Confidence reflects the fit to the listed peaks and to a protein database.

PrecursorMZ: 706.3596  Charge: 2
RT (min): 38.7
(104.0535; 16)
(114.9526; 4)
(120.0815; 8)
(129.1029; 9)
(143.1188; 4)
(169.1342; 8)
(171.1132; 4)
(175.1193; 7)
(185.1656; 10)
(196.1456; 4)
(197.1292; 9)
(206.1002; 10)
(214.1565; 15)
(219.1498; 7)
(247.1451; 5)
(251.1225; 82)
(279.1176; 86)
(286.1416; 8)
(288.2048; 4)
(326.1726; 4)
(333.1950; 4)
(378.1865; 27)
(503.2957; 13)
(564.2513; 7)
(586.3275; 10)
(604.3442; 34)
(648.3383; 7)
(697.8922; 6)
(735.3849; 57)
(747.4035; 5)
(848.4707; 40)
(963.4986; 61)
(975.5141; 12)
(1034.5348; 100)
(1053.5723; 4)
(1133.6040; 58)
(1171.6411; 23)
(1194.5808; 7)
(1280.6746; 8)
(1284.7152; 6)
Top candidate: MFVADLMTSQLR
Chance of being right: 99%
Competing matches: none
Modified residues: none | Molecular formula: C61H102N16O18S2 | Calculated monoisotopic mass: 1410.6999 Da | Matched intensity: 81% | Bond coverage: 10 of 11 | Neutral mass: 1410.705 Da
Matched peaks: y9+ (1034.53); b2+ (279.12); a2+ (251.12); y8+ (963.50); y10+ (1133.60); y6+ (735.38); y7+ (848.47); y5+ (604.34); b3+ (378.19); immonium M (104.05); y4+ (503.30); y5-H2O+ (586.33); internal VAD (286.14); immonium F (120.08); y11+ (1280.67); internal FV-CO (219.15); b5+ (564.25); y1+ (175.12); internal FV (247.15); internal VA-CO (143.12); y2+ (288.20); internal VA (171.11)
Probably mixed in: QLPVEVVSLDWK/2 at m/z 706.90, with y2+ (333.20); y5+ (648.34); y6+ (747.40); y8+ (975.51); y10+ (1171.64)

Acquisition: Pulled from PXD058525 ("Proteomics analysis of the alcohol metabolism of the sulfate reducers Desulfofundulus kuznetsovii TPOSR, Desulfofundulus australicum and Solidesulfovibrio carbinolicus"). Experimental condition: material: cells; genotype: wild type; treatment: electron donor: methanol; dose: 20 mM; medium: sulfate basal medium with cobalt and vitamin B12; time: mid-exponential phase. Enzyme used for proteolysis: trypsin. Mass spectrometer Orbitrap Exploris 480, fragmentation HCD.